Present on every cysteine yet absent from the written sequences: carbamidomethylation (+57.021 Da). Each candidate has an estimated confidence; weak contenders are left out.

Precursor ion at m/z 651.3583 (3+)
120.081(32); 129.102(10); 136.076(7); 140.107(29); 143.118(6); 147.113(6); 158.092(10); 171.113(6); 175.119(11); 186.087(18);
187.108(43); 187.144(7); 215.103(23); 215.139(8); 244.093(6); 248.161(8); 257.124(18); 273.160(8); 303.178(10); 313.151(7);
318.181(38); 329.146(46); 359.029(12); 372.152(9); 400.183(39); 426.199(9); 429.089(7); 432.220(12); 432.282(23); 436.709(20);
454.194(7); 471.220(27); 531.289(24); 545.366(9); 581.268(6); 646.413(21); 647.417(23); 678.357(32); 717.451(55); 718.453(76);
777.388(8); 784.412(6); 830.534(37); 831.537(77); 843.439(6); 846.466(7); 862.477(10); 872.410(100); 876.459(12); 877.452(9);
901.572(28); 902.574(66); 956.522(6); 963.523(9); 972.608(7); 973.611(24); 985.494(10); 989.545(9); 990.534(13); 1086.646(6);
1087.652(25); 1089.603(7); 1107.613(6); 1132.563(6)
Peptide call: VSQEHPVVLTK(+56.03)FVEGAR
Estimated confidence: 90%
Molecular formula: C88H142N24O26
Precursor error: +0.2 ppm
Intensity explained: 19%
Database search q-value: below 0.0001
Protein: Carbamoyl-phosphate synthase [ammonia], mitochondrial (CPS1, P31327)
Organism: Homo sapiens
Observed mass: 1951.053 Da
Ion assignments:
120.081(32) = imm. F; 129.102(10) = ?; 136.076(7) = ?; 140.107(29) = ?; 143.118(6) = ?; 147.113(6) = ?; 158.092(10) = y1-NH3; 171.113(6) = ?; 175.119(11) = y1; 186.087(18) = ?;
187.108(43) = b2; 187.144(7) = ?; 215.103(23) = ?; 215.139(8) = ?; 244.093(6) = ?; 248.161(8) = ?; 257.124(18) = ?; 273.160(8) = ?; 303.178(10) = y3; 313.151(7) = ?;
318.181(38) = ?; 329.146(46) = ?; 359.029(12) = ?; 372.152(9) = ?; 400.183(39) = ?; 426.199(9) = b4-H2O; 429.089(7) = ?; 432.220(12) = y4; 432.282(23) = ?; 436.709(20) = ?;
454.194(7) = ?; 471.220(27) = ?; 531.289(24) = y5; 545.366(9) = ?; 581.268(6) = b5; 646.413(21) = ?; 647.417(23) = ?; 678.357(32) = y6; 717.451(55) = ?; 718.453(76) = ?;
777.388(8) = b7; 784.412(6) = ?; 830.534(37) = ?; 831.537(77) = ?; 843.439(6) = ?; 846.466(7) = ?; 862.477(10) = y7; 872.410(100) = ?; 876.459(12) = b8; 877.452(9) = ?;
901.572(28) = ?; 902.574(66) = ?; 956.522(6) = ?; 963.523(9) = y8; 972.608(7) = ?; 973.611(24) = ?; 985.494(10) = ?; 989.545(9) = b9; 990.534(13) = ?; 1086.646(6) = ?;
1087.652(25) = ?; 1089.603(7) = ?; 1107.613(6) = ?; 1132.563(6) = ?

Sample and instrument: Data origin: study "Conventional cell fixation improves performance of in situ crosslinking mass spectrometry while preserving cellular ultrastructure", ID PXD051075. The study covers Escherichia coli and Homo sapiens. Sample conditions: strain: A549; material: cells; treatment: 4% formaldehyde fixation; dose: 1 mM labeling reagent; time: 30 min labeling; medium: Ham's F-12K with 10% FBS. enzyme=trypsin. Tandem mass spectra were obtained on Orbitrap Eclipse by means of HCD fragmentation.